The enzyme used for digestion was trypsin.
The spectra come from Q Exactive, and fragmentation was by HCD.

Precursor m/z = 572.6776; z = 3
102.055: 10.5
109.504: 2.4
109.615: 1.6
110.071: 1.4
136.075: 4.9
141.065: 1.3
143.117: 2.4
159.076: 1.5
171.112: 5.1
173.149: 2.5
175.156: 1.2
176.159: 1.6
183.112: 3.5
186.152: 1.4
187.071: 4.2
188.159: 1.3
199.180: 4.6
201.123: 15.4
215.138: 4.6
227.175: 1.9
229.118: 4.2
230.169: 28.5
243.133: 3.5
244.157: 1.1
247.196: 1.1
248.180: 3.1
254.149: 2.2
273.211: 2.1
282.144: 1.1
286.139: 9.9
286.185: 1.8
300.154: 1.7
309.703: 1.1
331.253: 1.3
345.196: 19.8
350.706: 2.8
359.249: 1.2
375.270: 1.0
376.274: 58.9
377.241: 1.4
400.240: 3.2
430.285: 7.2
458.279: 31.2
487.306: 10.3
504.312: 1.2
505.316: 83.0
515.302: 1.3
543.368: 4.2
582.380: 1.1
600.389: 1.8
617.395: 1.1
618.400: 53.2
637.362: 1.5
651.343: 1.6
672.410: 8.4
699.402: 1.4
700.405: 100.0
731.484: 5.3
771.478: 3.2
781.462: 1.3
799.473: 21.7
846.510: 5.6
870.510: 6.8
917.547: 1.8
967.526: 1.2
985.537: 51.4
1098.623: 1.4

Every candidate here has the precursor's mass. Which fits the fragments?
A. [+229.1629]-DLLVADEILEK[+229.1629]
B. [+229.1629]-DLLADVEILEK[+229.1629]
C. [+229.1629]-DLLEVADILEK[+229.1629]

C, sequence [+229.1629]-DLLEVADILEK[+229.1629].

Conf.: 99%
Annotation: imm(E) (102.055) | internal-VA-CO (143.117) | internal-AD-CO (159.076) | internal-VA (171.112) | internal-AD (187.071) | internal-LL-CO (199.180) | internal-EV-CO (201.123) | internal-LE-CO (215.138) | internal-LL (227.175) | internal-EV (229.118) | cleaved tag (230.169) | internal-LE (243.133) | y2-H2O^2+ (244.157) | internal-EVA-H2O (282.144) | internal-VAD (286.139) | internal-EVA (300.154) | y3^2+ (309.703) | b1 (345.196) | y1-NH3 (359.249) | y1 (376.274) | a2 (430.285) | b2 (458.279) | y2-H2O (487.306) | y2 (505.316) | a3 (543.368) | y3-H2O (600.389) | y3 (618.400) | a4 (672.410) | b4 (700.405) | y4 (731.484) | a5 (771.478) | b5-H2O (781.462) | b5 (799.473) | y5 (846.510) | b6 (870.510) | y6 (917.547) | b7-H2O (967.526) | b7 (985.537) | b8 (1098.623)